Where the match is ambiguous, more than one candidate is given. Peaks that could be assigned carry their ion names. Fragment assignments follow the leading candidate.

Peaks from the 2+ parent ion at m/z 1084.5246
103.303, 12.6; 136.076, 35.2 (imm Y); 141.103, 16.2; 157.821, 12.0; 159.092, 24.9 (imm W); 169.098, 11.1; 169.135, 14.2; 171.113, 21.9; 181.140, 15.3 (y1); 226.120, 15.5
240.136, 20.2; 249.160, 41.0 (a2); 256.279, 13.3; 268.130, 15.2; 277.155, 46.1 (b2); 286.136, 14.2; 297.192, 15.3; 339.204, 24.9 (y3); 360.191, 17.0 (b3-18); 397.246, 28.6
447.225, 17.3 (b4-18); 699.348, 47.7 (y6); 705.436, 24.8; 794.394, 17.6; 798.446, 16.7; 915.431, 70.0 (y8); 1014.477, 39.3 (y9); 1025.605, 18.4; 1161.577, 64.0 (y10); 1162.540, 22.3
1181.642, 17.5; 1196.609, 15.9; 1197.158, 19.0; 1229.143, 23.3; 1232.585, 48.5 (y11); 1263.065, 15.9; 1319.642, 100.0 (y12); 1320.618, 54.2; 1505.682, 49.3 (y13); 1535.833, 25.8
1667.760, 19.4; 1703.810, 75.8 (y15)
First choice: IYTSPTWSAFVTDSSWSAR[Label:13C(6)] 0.99
Modified residues: a heavy SILAC label on R19; Elemental formula: C93[13C]6H140N24O31; Error: +1.3 ppm; Intensity explained: 59%; Bonds covered: 11 of 18; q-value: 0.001; From protein: Galectin-3-binding protein (LGALS3BP, Q08380); Position in protein: 408-426; Species: Homo sapiens; Stretches of unproven order: I1-Y2, T3-S4, P5-T6, T12-D13, S14-W16, S17-A18

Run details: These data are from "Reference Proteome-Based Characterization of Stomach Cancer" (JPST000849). The biological material was derived from Homo sapiens. Sample conditions: strain: SNU-1; material: cells; health: stomach cancer; fraction: fraction 7. The digestion used trypsin. Precursors were fragmented using HCD; instrument: Q Exactive.